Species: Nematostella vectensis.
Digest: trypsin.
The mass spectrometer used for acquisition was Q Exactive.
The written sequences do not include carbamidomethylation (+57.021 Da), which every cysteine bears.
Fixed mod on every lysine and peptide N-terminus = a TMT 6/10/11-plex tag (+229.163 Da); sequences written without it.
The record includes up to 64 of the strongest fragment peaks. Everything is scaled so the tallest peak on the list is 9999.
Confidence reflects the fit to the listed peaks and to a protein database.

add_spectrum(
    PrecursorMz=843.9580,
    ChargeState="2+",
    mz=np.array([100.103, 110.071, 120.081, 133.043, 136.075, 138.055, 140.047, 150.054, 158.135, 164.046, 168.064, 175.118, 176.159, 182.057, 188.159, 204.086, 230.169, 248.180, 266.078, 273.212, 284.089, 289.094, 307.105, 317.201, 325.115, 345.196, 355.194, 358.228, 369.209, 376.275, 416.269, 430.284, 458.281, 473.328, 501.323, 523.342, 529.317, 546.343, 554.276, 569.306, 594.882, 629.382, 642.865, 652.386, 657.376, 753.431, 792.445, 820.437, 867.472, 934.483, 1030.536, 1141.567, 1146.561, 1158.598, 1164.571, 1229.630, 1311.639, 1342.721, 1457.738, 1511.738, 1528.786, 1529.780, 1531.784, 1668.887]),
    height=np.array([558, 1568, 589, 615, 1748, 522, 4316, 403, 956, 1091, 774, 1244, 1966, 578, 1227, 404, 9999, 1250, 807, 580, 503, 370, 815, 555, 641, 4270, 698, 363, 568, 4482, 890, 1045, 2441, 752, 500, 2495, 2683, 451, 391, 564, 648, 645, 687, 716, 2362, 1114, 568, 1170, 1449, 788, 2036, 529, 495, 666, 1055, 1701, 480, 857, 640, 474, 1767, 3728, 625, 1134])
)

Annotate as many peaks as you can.
376.275 [y1 +K], 523.342 [y2 +F], 652.386 [y3 +E], 753.431 [y4 +T], 867.472 [y5 +N], 1030.536 [y6 +Y], 1158.598 [y7 +Q], 1229.630 [y8 +A], 1342.721 [y9 +L], 345.196 [b1 +D], 458.281 [b2 +L], 529.317 [b3 +A], 657.376 [b4 +Q], 820.437 [b5 +Y], 934.483 [b6 +N], 1164.571 [b8 +TE], 1311.639 [b9 +F], 1141.567 [y7-NH3], 1146.561 [b8-H2O], 317.201 [a1], 430.284 [a2], 501.323 [a3], 629.382 [a4], 792.445 [a5], 120.081 [Imm-F], 136.075 [Imm-Y], 230.169 [whole tag]

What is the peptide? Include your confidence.
DLAQYNTEFK
Confidence in the match: 99%

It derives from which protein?
ODAD1 central coiled coil region domain-containing protein (NEMVEDRAFT_v1g166693, A7S5J1), residues 235 to 244.

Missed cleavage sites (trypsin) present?
None present.

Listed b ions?
b1, b2, b3, b4, b5, b6, b8 and b9.